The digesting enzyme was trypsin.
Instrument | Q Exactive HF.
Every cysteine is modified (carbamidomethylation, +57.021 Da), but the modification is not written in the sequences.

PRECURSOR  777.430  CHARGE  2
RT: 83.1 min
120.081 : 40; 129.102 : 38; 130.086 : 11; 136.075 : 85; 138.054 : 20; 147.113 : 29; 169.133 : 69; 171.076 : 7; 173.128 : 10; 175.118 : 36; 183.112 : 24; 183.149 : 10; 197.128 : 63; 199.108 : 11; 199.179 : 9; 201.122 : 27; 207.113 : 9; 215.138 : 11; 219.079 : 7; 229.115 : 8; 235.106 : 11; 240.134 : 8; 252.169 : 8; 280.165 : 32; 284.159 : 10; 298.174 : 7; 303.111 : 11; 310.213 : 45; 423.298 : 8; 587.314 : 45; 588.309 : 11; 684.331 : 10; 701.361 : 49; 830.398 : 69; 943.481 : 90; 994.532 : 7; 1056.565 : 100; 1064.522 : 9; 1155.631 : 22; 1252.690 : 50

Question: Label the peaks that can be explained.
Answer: 169.133 -> int PV-28; 173.128 -> a2; 175.118 -> y1; 183.112 -> b2-18; 197.128 -> int PV; 199.108 -> int TP; 201.122 -> b2; 229.115 -> int EV; 280.165 -> int TPV-18; 284.159 -> b3-18; 298.174 -> int TPV; 310.213 -> int PVL; 423.298 -> int PVLL; 587.314 -> y5; 588.309 -> y5 13C; 684.331 -> y6-17; 701.361 -> y6; 830.398 -> y7; 943.481 -> y8; 1056.565 -> y9; 1155.631 -> y10; 1252.690 -> y11

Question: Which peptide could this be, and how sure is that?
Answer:
#1 ISTPVLLENPEVSR	high, 99%

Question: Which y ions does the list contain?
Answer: y1, y5, y6, y7, y8, y9, y10 and y11.

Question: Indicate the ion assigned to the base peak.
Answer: Ion: y9. m/z: 1056.565. Corresponds to the last 9 residues (LLENPEVSR), charge 1+.

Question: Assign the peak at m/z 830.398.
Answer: Ion y7 is the peak at m/z 830.398: the last 7 residues (ENPEVSR), charge 1+.